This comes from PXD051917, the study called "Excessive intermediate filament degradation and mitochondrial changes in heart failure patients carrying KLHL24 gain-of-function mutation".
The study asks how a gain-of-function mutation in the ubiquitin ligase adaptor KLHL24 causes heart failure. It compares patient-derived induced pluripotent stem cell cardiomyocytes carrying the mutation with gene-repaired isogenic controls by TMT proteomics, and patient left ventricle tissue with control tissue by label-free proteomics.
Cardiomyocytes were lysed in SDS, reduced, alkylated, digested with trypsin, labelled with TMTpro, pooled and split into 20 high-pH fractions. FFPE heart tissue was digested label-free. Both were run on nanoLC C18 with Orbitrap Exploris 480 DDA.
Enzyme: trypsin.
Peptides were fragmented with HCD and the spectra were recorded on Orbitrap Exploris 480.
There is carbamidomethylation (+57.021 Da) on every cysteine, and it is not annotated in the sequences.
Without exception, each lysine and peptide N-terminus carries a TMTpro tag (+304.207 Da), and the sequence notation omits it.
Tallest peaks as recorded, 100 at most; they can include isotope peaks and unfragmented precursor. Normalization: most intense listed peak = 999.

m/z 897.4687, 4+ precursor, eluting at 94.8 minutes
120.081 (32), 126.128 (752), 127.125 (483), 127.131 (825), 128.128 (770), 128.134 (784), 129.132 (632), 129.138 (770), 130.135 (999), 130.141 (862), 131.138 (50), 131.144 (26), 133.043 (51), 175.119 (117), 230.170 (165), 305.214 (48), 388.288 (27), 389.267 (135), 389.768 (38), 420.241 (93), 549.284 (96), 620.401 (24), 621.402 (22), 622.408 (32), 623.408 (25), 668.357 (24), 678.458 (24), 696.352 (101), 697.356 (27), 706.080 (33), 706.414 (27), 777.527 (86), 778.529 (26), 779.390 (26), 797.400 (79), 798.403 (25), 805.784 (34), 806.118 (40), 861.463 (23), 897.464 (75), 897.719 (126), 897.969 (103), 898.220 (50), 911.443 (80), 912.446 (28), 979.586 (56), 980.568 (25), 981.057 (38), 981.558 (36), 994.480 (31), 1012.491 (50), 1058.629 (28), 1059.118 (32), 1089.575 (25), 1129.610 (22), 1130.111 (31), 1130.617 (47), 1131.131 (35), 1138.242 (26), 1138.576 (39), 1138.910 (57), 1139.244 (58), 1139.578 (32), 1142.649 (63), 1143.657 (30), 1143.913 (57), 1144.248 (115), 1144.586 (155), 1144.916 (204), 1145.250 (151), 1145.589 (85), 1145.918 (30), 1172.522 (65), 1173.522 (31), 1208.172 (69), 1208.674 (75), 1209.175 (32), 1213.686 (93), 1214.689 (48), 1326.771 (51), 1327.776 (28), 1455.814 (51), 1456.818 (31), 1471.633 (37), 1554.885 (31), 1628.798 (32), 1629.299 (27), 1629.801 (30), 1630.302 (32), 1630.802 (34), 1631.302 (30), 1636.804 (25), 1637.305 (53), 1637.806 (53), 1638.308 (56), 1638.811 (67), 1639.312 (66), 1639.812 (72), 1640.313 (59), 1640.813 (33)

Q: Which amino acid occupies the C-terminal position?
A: R, arginine.

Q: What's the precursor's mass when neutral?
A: The value is 3585.846 Da, the product of (m/z − 1.00728) and 4.

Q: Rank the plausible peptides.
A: DEFTNTCPSDKEVEIAYSDVAKR
Confidence: high, 99%
Next best: none close

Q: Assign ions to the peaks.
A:
130.135 → tag reporter
130.141 → tag reporter
127.131 → tag reporter
128.134 → tag reporter
128.128 → tag reporter
129.138 → tag reporter
126.128 → tag reporter
129.132 → tag reporter
127.125 → tag reporter
389.267 → y4^2
897.719 → precursor^4+i
175.119 → y1
897.969 → precursor^4+2i
696.352 → b3
549.284 → b2
1213.686 → y8
420.241 → b1
777.527 → y4
911.443 → b5
797.400 → b4
897.464 → precursor^4
1208.674 → y16^2+i
1208.172 → y16^2
1172.522 → b7
1142.649 → y7
1139.244 → b22^3+3i
1138.910 → b22^3+2i
979.586 → y6
1455.814 → y10
1326.771 → y9
133.043 → immonium C(cam)
131.138 → tag reporter
898.220 → precursor^4+3i
1012.491 → b6
305.214 → intact tag
1214.689 → y8+i
806.118 → y16^3+i
1138.576 → b22^3+i
389.768 → y4^2+i
1471.633 → b10
805.784 → y16^3
706.080 → y13^3
120.081 → immonium F
1209.175 → y16^2+2i
1173.522 → b7+i
994.480 → b6-H2O
1456.818 → y10+i
1554.885 → y11
1143.657 → y7+i
1327.776 → y9+i
912.446 → b5+i
697.356 → b3+i
706.414 → y13^3+i
778.529 → y4+i
131.144 → tag reporter
1138.242 → b22^3
779.390 → b4-H2O
798.403 → b4+i
668.357 → a3
678.458 → y3
861.463 → internal-PSDKE

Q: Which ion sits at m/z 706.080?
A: m/z 706.080 is due to y13^3, that is, the last 13 residues (KEVEIAYSDVAKR), charge 3+.